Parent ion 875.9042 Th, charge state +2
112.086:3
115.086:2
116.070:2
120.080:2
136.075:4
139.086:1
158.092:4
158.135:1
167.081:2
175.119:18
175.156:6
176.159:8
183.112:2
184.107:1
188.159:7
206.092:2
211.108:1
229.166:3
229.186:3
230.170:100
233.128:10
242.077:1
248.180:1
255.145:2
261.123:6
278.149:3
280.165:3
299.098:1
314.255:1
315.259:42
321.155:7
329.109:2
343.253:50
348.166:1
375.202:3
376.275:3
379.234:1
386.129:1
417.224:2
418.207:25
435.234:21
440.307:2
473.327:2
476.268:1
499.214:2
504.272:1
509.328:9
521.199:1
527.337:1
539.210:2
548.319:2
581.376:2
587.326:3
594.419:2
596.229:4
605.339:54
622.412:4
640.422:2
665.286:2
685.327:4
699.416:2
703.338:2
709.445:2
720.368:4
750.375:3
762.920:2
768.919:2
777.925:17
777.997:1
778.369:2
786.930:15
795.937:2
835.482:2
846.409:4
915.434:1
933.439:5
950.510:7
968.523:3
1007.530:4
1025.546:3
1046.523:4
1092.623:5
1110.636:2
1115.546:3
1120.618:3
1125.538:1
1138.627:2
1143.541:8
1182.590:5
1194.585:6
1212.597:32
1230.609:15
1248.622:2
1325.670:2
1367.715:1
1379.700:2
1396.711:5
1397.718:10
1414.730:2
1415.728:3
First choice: [+229.1629]-LPS[+79.9663]LSGS[+79.9663]DGIPYR
Match confidence: 90%
Protein match: Ephrin type-A receptor 1 (EPHA1, P21709)
Position in protein: 904-916
Organism: Homo sapiens
Identified fragments:
112.09: immonium R-NH3
136.08: immonium Y
158.09: y1-NH3+
175.12: y1+
230.17: tag ion
233.13: int(PY-CO)
261.12: int(PY)
315.26: a1+
321.16: y2-NH3+
343.25: b1+
417.22: y3-H2O+
418.21: y3-NH3+
435.23: y3+
440.31: b2+
509.33: b3-H3PO4+
548.32: y4+
605.34: y5+
622.41: b4-H3PO4+
703.34: y6-NH3+
709.45: b5-H3PO4+
720.37: y6+
846.41: y8-H3PO4+
933.44: y9-H3PO4+
1046.52: y10-H3PO4+

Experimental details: The analysed material came from Homo sapiens. Sample details: material: biliary tract cancer cells; strain: KKU-213; time: 30 min; extract: Fe(III)-IMAC phosphopeptide enrichment. Peptides were generated by digestion with trypsin. Spectrometer: Q Exactive.